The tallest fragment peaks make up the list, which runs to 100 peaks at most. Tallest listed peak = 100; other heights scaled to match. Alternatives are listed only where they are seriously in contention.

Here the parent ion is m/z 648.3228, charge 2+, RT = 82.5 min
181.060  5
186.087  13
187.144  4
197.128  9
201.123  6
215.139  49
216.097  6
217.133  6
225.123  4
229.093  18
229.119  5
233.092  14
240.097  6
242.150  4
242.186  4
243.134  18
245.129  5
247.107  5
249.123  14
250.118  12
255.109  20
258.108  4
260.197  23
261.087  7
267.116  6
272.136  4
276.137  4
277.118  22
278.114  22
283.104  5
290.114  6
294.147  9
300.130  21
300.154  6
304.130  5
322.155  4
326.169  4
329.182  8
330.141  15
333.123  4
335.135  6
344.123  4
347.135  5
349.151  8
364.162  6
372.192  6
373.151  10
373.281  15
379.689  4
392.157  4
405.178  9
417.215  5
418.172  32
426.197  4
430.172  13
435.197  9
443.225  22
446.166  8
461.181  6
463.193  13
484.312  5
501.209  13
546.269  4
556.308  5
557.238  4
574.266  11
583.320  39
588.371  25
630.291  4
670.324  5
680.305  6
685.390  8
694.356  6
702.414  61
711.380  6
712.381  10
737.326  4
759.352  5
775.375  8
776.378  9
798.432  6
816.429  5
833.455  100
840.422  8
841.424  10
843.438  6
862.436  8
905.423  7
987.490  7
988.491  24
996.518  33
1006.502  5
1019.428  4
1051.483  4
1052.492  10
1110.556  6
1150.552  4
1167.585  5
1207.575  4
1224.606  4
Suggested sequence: AGGNYMNSQLIK
Estimated probability: 0.99
Chemical formula: C55H90N16O18S
Monoisotopic mass: 1294.6340 Da
Mass error: -2.3 ppm
Intensity explained: 42%
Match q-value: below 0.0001
Species: Chlorobaculum tepidum
Neutral mass: 1294.631 Da
Stretches of unproven order: S8-Q9, I11-K12
Peak assignments: 833.455 y7, 702.414 y6, 996.518 y8, 588.371 y5, 260.197 y2, 443.225 int NSQL, 300.130 b4, 229.093 int GGN, 373.281 y3, 330.141 int NSQ, 463.193 b5, 186.087 b3, 435.197 a5, 685.390 y6-NH3, 446.166 b5-NH3, 329.182 int SQL, 461.181 int MNSQ, 335.135 int GNY, 1110.556 y9, 1167.585 y10, 283.104 b4-NH3, 484.312 y4-NH3, 816.429 y7-NH3, 333.123 int MNS, 1019.428 b10-NH3, 242.186 y2-H2O, 1207.575 y11-NH3, 1224.606 y11, 272.136 a4, 392.157 int GGNY, 1150.552 y10-NH3

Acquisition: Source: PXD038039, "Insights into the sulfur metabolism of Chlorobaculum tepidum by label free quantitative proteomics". Sample origin: Chlorobaculum tepidum TLS. Sample conditions: material: whole cell lysate; time: 20 hours post incubation. Digested with trypsin. Fragmentation used: HCD.